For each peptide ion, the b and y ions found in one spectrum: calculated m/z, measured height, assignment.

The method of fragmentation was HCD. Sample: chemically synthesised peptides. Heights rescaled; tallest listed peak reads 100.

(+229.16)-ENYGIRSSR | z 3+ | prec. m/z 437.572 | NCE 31
473.256;100 b2
693.341;67 b4
175.119;54 y1
476.752;42 y8 2+
349.183;38 y3
568.799;25 b8 2+
359.213;21 b1
419.730;12 y7 2+
481.766;12 b6 2+
636.319;12 b3
309.688;8 y5 2+
338.198;8 y6 2+
806.425;8 b5
262.151;4 y2

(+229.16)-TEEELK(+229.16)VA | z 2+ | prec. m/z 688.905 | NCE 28
644.382;100 b7 2+
594.847;89 b6 2+
718.346;29 b4
917.551;24 y6
831.430;23 b5
659.465;21 y4
1046.593;21 y7
788.508;20 y5
460.260;19 b2
589.303;17 b3
546.381;13 y3
331.218;11 b1

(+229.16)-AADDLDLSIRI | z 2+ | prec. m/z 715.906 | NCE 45
301.207;100 b1
602.298;71 b4
488.319;69 y4
830.409;65 b6
601.403;40 y5
487.271;28 b3
716.430;18 y6
401.287;13 y3
288.203;11 y2
715.382;11 b5
829.514;11 y7
372.244;10 b2
943.493;6 b7
944.541;5 y8
1030.525;5 b8

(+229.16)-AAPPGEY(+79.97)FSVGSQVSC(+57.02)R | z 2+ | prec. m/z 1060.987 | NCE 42
301.207;100 b1
372.244;64 b2
175.119;26 y1
793.362;21 y7
979.463;12 y9
422.182;9 y3
521.250;9 y4
892.431;9 y8
1126.531;7 y10
1555.625;7 y13
335.150;6 y2
469.297;6 b3
736.341;6 y6
752.414;6 b6
649.309;4 y5
623.371;3 b5
995.444;3 b7
826.842;2 y14 2+
875.369;2 y15 2+
1369.561;2 y11

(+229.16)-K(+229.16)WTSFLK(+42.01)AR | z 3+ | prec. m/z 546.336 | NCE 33
696.426;100 b7 2+
294.218;75 b1 2+
175.119;74 y1
611.373;72 b6 2+
437.781;68 b3 2+
554.831;66 b5 2+
731.945;50 b8 2+
763.446;48 y6
387.257;45 b2 2+
481.297;38 b4 2+
864.494;35 y7
1050.573;33 y8
529.346;22 y4
676.414;22 y5
416.262;16 y3
587.428;11 b1

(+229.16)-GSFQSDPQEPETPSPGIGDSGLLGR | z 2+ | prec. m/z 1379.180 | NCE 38
851.410;100 b6
602.362;55 y6
649.351;19 b4
374.224;15 b2
521.292;13 b3
736.383;10 b5
1225.654;9 y13
287.192;8 b1
1205.564;8 b9
1041.569;7 y11
175.119;6 y1
774.410;6 y8
1076.521;5 b8
1552.797;5 y16
232.140;4 y2
345.224;4 y3
515.330;4 y5
1326.701;3 y14
717.389;2 y7
944.516;2 y10
1128.601;2 y12
458.309;1 y4
887.495;1 y9
948.462;1 b7
1431.659;1 b11

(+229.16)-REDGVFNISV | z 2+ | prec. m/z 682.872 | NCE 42
524.275;100 b7 2+
467.253;38 b6 2+
205.118;25 y2
1047.542;25 b7
393.719;23 b5 2+
630.341;23 b3
786.431;12 b5
118.086;10 y1
386.271;9 b1
687.362;8 b4
933.499;8 b6
515.314;3 b2
580.817;3 b8 2+

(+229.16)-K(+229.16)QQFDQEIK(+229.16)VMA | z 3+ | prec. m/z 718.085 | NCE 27
553.324;100 b5 2+
681.875;34 b7 2+
1047.607;22 y7
422.276;17 b3 2+
738.417;16 b8 2+
617.353;15 b6 2+
677.422;14 y4
495.810;12 b4 2+
790.506;12 y5
919.548;6 y6
1162.634;6 y8
294.218;5 b1 2+
358.247;5 b2 2+
587.428;4 b1
917.046;4 b9 2+
1105.641;3 b5

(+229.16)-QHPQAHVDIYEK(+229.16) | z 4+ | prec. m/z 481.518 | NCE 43
495.288;100 b2
505.318;100 y2
376.276;97 y1
358.229;71 b1
571.799;69 b8 2+
464.751;59 b6 2+
360.703;52 b4 2+
396.222;49 b5 2+
668.382;44 y3
791.436;34 b5
381.535;27 b8 3+
720.399;25 b4
514.285;10 b7 2+
248.147;8 b2 2+
310.170;7 b6 3+
781.466;4 y4
896.493;4 y5
296.674;3 b3 2+
592.340;2 b3
628.341;2 b9 2+